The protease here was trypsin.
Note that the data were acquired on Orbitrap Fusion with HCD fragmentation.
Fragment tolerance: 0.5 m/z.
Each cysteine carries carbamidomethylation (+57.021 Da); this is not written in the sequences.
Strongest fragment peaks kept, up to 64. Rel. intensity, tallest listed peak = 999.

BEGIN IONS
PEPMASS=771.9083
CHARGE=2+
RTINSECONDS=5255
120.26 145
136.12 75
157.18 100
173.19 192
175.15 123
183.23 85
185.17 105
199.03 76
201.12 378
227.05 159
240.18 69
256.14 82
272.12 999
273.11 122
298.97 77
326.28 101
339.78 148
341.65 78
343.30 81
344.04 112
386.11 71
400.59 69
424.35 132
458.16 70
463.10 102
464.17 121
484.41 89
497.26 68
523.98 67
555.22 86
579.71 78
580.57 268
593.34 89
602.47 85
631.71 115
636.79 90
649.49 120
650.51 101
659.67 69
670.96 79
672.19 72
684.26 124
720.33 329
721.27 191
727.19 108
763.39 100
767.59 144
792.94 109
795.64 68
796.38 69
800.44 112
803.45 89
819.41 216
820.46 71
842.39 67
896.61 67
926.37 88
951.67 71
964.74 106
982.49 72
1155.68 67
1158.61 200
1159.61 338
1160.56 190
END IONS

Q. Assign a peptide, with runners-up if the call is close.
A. SLALPELVAWCGAR
Match confidence: 99%

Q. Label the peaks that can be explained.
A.
y1-H2O 157.18
a2 173.19
y1 175.15
b2-H2O 183.23
b2 201.12
b3 272.12
y4 463.10
y10(2+) 579.71
b6-H2O 593.34
y6 720.33
y6 isotope 721.27
y7 819.41
y7 isotope 820.46
y10 1158.61

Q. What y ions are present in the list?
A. y1, y4, y6, y7 and y10.

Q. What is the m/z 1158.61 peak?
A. m/z 1158.61 is identified as y10, representing the last 10 residues (PELVAWCGAR), charge 1+.

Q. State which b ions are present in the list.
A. b2 and b3.